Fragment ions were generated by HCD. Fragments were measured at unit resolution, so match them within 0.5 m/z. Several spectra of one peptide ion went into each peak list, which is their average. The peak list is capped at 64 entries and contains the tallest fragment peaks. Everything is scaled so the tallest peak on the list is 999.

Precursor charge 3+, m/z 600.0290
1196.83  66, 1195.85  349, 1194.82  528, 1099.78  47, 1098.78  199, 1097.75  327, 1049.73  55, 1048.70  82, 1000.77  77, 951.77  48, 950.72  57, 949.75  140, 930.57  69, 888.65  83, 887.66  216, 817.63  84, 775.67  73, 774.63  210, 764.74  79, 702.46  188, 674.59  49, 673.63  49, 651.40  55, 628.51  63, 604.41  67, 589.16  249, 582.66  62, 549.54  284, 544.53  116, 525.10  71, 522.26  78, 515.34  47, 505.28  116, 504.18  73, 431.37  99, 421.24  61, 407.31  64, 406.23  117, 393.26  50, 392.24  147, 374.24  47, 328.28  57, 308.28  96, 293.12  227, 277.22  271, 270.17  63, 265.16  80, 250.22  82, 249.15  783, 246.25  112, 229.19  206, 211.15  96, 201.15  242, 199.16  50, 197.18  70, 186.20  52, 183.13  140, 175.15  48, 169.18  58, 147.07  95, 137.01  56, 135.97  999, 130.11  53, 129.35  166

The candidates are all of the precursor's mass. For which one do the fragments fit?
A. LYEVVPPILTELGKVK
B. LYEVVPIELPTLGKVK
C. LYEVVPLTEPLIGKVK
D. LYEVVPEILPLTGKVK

Candidate A.

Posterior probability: 0.99
Assigned peaks: 135.97 -> imm Y, 147.07 -> y1, 229.19 -> y2-NH3, 246.25 -> y2, 249.15 -> a2, 277.22 -> b2, 374.24 -> y3, 406.23 -> b3, 431.37 -> y4, 505.28 -> b4, 544.53 -> y5, 549.54 -> y10^2, 589.16 -> y11-H2O^2, 604.41 -> b5, 673.63 -> y6, 774.63 -> y7, 775.67 -> y7 iso1, 817.63 -> b15-H2O^2, 887.66 -> y8, 888.65 -> y8 iso1, 1000.77 -> y9, 1097.75 -> y10, 1098.78 -> y10 iso1, 1194.82 -> y11, 1195.85 -> y11 iso1